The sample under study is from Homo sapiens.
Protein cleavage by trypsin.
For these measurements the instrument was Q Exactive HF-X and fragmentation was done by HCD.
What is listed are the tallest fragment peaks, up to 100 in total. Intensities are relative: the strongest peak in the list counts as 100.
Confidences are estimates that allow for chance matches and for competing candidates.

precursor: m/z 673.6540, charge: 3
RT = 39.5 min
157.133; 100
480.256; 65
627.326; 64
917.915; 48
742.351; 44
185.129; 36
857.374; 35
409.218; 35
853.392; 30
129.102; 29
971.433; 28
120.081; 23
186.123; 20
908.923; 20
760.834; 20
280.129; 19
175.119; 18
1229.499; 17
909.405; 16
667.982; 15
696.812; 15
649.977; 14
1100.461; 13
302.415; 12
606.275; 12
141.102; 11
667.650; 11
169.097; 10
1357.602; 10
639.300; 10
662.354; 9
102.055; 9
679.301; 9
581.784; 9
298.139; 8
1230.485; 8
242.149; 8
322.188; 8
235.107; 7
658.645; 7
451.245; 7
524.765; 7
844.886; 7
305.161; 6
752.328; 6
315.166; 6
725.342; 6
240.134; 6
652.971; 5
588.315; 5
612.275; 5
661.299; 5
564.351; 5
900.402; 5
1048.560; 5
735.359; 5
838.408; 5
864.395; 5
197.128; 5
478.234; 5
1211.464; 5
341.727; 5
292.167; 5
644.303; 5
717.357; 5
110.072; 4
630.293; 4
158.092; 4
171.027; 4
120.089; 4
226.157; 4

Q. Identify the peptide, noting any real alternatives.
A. ALEK[Carbamidomethyl]YKEENDDFASFR
Probability: 0.90

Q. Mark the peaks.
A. [(157.133, "a2"), (480.256, "y4"), (627.326, "y5"), (917.915, "y14++"), (742.351, "y6"), (185.129, "b2"), (857.374, "y7"), (409.218, "y3"), (853.392, "y13++"), (971.433, "y8"), (120.081, "imm(F)"), (908.923, "y14-H2O++"), (760.834, "y12++"), (175.119, "y1"), (1229.499, "y10"), (909.405, "y14-NH3++"), (667.982, "parent-NH3+++"), (696.812, "b11++"), (649.977, "y15+++"), (1100.461, "y9"), (667.650, "parent-H2O+++"), (1357.602, "y11"), (639.300, "b10++"), (662.354, "b5"), (102.055, "imm(E)"), (679.301, "y11++"), (581.784, "b9++"), (322.188, "y2"), (235.107, "int. SF"), (451.245, "b7-H2O++"), (524.765, "b8++"), (844.886, "y13-NH3++"), (305.161, "y2-NH3"), (752.328, "y12-NH3++"), (315.166, "int. EK[Carbamidomethyl]"), (612.275, "y14+++"), (292.167, "int. YK"), (630.293, "b10-H2O++"), (158.092, "y1-NH3")]